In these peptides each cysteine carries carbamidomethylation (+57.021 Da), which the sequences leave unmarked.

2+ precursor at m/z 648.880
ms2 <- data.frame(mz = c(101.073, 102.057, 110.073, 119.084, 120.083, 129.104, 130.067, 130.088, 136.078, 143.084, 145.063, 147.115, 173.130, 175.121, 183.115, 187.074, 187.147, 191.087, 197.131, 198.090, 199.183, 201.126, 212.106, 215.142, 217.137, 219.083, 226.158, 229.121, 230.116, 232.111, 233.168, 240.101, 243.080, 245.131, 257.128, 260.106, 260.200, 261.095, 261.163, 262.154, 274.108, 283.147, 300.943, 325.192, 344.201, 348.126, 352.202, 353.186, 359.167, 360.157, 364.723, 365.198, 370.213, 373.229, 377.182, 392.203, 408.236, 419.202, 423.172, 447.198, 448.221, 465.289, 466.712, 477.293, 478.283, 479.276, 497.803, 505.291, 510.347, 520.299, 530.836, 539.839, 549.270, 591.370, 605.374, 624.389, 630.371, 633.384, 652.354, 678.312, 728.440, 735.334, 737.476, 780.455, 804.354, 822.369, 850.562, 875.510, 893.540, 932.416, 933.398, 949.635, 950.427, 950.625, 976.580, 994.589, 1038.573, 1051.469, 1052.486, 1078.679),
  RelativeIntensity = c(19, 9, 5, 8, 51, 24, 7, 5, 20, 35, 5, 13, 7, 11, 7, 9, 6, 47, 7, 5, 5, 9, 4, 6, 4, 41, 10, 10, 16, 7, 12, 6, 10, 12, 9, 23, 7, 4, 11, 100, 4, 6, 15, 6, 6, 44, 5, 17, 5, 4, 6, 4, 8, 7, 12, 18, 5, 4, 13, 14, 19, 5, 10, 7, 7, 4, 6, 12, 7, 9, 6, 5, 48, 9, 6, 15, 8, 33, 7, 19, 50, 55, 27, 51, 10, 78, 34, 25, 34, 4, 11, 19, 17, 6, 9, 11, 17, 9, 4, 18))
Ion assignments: 102.057 is E immonium, 110.073 is H immonium, 129.104 is y1-H2O, 130.088 is y1-NH3, 147.115 is y1, 191.087 is a2, 219.083 is b2, 260.200 is y2, 348.126 is b3, 419.202 is a4, 447.198 is b4, 510.347 is y4, 530.836 is y9-H2O++, 539.839 is y9++, 624.389 is y5, 737.476 is y6, 850.562 is y7, 949.635 is y8, 1078.679 is y9
Best candidate: SMEVILNHLLK
Conf.: confident
Next best: none
Mods: none | Theoretical neutral mass: 1295.7271 Da | Share of listed intensity explained: 22% | Protein match: HD domain-containing protein (RAK27_09530, A0AAW9K3Y3) | Position in protein: 251-261 | Protein's organism: Carnobacterium maltaromaticum | Neutral mass: 1295.745 Da | Order not fixed by the main ion series: S1-M2, H8-L9
Apparently also in the isolation window: KPFFIFLTQSGETADSR [z=3] - 175.121 is y1, 226.158 is b2, 262.154 is y2, 373.229 is b3, 377.182 is y3, 448.221 is y4, 520.299 is b4, 549.270 is y5, 633.384 is b5, 678.312 is y6, 735.334 is y7, 780.455 is b6, 822.369 is y8, 893.540 is b7, 950.427 is y9, 994.589 is b8

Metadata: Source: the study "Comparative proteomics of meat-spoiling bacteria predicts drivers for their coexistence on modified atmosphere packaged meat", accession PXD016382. The sample: material: bacterial cells; medium: meat simulation medium; time: exponential growth phase. The proteins were cleaved with trypsin. Spectra from Q Exactive HF-X, fragmentation method HCD.